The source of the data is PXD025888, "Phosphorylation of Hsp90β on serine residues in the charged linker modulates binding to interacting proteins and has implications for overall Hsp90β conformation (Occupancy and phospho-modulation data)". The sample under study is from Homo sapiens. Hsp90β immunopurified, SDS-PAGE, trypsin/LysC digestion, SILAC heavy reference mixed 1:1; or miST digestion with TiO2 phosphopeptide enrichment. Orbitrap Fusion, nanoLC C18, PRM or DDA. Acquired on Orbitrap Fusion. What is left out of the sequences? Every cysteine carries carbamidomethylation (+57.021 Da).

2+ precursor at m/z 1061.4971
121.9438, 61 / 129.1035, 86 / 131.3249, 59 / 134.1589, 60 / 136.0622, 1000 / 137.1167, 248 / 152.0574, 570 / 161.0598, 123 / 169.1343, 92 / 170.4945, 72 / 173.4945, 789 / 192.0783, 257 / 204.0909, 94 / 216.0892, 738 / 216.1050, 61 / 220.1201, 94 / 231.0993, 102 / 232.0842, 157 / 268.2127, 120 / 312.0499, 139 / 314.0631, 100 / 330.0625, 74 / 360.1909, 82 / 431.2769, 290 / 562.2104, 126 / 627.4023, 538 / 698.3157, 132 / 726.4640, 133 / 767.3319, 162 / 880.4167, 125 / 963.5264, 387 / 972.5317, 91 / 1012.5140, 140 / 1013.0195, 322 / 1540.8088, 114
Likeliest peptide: TEEDSK[Label:13C(6)15N(2)]S[Phospho]IK[Label:13C(6)15N(2)]S[Phospho]DVPVYLK[Label:13C(6)15N(2)]
Probability correct: 90%
Also possible: TEEDS[Phospho]K[Label:13C(6)15N(2)]SIK[Label:13C(6)15N(2)]S[Phospho]DVPVYLK[Label:13C(6)15N(2)] [10%]
PTMs: a heavy SILAC label on K6, phosphorylation on S7, a heavy SILAC label on K9, phosphorylation on S10 and a heavy SILAC label on K17
Formula: C67[13C]18H142N14[15N]6O37P2
Explained intensity: 33%
Bond coverage: 7 of 16
Protein: Centrosomal protein of 170 kDa (CEP170, Q5SW79)
Position in protein: 350-366
Protein's organism: Homo sapiens
Order not fixed by the main ion series: T1-E2, E3-S5, S7-D11, P13-V14, L16-K17
Ions assigned (best match): y2 at 268.2127 | y3 at 431.2769 | y5 at 627.4023 | y6 at 726.4640 | b2 at 231.0993 | b5 at 562.2104 | b6 at 698.3157 | y1-H2O at 137.1167 | b7-H3PO4 at 767.3319 | b8-H3PO4 at 880.4167 | parent-H3PO4++ at 1012.5140 | internal PVY at 360.1909 | parent-H3PO4++ iso1 at 1013.0195